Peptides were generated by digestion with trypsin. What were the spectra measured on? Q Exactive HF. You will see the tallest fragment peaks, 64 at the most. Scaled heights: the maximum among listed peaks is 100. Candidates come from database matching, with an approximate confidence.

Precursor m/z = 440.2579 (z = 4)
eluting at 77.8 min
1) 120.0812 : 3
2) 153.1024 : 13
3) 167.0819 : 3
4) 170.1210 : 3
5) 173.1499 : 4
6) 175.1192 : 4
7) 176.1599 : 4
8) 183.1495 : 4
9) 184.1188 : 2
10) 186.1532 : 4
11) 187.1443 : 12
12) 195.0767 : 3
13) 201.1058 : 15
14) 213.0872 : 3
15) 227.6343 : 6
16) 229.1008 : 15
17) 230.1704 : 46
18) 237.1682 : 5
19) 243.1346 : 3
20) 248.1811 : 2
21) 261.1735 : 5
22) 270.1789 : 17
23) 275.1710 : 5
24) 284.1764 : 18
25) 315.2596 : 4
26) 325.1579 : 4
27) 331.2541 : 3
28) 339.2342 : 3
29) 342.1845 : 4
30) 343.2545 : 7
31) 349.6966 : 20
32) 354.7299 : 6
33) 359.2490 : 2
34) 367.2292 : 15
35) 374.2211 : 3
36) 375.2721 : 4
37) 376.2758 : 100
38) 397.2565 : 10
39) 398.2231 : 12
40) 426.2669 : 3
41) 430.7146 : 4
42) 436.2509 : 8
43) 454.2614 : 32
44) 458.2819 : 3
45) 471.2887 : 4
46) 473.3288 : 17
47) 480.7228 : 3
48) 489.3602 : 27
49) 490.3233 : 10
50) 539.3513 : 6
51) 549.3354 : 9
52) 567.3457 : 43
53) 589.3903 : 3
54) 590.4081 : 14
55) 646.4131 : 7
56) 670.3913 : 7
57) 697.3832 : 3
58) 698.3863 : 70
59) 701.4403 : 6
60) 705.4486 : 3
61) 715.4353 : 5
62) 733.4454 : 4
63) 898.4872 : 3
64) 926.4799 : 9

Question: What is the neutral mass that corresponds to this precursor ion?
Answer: (m/z − 1.00728) × 4 = 1757.002 Da.

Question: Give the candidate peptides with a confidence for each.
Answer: (tmt)-HSLMPMLETLK(tmt) 0.99

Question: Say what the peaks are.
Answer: 376.2758 y1 | 489.3602 y2 | 590.4081 y3 | 367.2292 b1 | 184.1188 b1++ | 454.2614 b2 | 227.6343 b2++ | 567.3457 b3 | 284.1764 b3++ | 698.3863 b4 | 349.6966 b4++ | 398.2231 b5++ | 926.4799 b6 | 359.2490 y1-NH3 | 701.4403 y4-H2O | 436.2509 b2-H2O | 549.3354 b3-H2O | 275.1710 b3-H2O++ | 339.2342 a1 | 426.2669 a2 | 539.3513 a3 | 670.3913 a4 | 898.4872 a6 | 201.1058 internal MP-CO | 229.1008 internal MP | 243.1346 internal LE | 342.1845 internal LMP | 230.1704 tag ion

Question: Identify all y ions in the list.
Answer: y1, y2 and y3.

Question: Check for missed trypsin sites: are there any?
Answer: Zero missed sites.

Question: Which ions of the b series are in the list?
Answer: b1, b2, b3, b4, b5 and b6.